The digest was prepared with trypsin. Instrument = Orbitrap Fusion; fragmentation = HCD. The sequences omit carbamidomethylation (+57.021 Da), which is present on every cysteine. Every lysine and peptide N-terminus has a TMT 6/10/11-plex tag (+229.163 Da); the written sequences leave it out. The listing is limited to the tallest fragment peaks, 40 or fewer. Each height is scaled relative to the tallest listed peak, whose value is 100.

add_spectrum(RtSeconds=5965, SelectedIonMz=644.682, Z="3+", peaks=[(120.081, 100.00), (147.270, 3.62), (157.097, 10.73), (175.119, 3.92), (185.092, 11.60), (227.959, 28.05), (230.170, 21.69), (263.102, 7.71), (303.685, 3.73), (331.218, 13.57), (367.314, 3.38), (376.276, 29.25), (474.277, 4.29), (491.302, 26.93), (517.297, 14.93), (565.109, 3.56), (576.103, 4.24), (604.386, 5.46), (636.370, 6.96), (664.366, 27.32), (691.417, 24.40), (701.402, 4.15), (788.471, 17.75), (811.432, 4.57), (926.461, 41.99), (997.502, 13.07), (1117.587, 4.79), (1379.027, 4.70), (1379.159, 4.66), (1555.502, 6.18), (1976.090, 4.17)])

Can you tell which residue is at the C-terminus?
K, that is, lysine.

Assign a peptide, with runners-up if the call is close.
TWFFDAFPSIDK [99%]

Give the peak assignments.
| m/z | ion |
|---|---|
| 120.081 | immonium F |
| 157.097 | int(PS-CO) |
| 185.092 | int(PS) |
| 230.170 | whole tag |
| 263.102 | int(FD) |
| 331.218 | b_1 |
| 376.276 | y_1 |
| 474.277 | y_2-NH3 |
| 491.302 | y_2 |
| 517.297 | b_2 |
| 604.386 | y_3 |
| 636.370 | a_3 |
| 664.366 | b_3 |
| 691.417 | y_4 |
| 788.471 | y_5 |
| 811.432 | b_4 |
| 926.461 | b_5 |
| 997.502 | b_6 |